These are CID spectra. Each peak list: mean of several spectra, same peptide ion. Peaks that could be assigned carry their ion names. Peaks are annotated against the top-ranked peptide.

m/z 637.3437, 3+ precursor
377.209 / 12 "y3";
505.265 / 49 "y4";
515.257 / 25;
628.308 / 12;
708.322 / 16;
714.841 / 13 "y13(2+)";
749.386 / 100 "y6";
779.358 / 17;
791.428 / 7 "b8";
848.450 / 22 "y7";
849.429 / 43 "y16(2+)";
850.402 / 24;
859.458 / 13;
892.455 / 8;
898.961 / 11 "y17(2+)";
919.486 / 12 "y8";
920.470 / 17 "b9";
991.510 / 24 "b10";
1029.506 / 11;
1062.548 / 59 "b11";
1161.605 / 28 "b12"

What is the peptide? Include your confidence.
#1 LVGVLHGDEAAVIMQTTR (prob. 99%)

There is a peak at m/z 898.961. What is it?
The annotation at m/z 898.961 is y17(2+), which stands for the last 17 residues (VGVLHGDEAAVIMQTTR), charge 2+.

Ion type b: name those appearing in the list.
b8, b9, b10, b11 and b12.

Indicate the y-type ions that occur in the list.
y3, y4, y6, y7, y8, y13, y16 and y17.

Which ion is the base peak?
The ion y6 accounts for m/z 749.386: the last 6 residues (IMQTTR), charge 1+.